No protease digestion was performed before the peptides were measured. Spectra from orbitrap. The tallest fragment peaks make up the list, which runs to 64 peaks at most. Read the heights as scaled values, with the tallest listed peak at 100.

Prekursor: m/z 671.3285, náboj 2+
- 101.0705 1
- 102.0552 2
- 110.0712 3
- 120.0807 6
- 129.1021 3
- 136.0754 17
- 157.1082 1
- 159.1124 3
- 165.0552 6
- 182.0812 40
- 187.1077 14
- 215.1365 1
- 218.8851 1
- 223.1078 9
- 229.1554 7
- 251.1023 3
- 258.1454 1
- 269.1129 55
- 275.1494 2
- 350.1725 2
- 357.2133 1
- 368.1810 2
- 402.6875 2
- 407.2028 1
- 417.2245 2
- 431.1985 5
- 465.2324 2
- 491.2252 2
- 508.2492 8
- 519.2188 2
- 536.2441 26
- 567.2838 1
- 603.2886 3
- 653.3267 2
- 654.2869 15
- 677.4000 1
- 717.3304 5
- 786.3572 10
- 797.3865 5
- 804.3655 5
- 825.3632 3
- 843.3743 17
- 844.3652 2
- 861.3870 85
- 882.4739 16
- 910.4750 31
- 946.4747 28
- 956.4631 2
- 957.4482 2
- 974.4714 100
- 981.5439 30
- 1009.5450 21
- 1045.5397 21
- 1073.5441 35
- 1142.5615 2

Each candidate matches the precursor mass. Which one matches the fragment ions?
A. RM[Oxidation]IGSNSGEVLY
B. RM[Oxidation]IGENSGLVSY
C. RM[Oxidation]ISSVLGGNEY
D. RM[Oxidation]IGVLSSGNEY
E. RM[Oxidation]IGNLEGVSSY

Option: B; peptide: RM[Oxidation]IGENSGLVSY.

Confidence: confident
Peak labels: 102.0552 -> imm E | 136.0754 -> imm Y | 159.1124 -> internal-VS-CO | 182.0812 -> y1 | 187.1077 -> internal-VS | 251.1023 -> y2-H2O | 258.1454 -> internal-SGL | 269.1129 -> y2 | 350.1725 -> y3-H2O | 357.2133 -> internal-SGLV | 368.1810 -> y3 | 402.6875 -> b7++ | 417.2245 -> b3 | 431.1985 -> b8++ | 603.2886 -> b5 | 717.3304 -> b6 | 786.3572 -> b7-H2O | 797.3865 -> b8-CH4SO | 804.3655 -> b7 | 843.3743 -> b8-H2O | 844.3652 -> b8-NH3 | 861.3870 -> b8 | 910.4750 -> b9-CH4SO | 946.4747 -> a9 | 956.4631 -> b9-H2O | 957.4482 -> b9-NH3 | 974.4714 -> b9 | 1009.5450 -> b10-CH4SO | 1045.5397 -> a10 | 1073.5441 -> b10 | 1142.5615 -> b11-H2O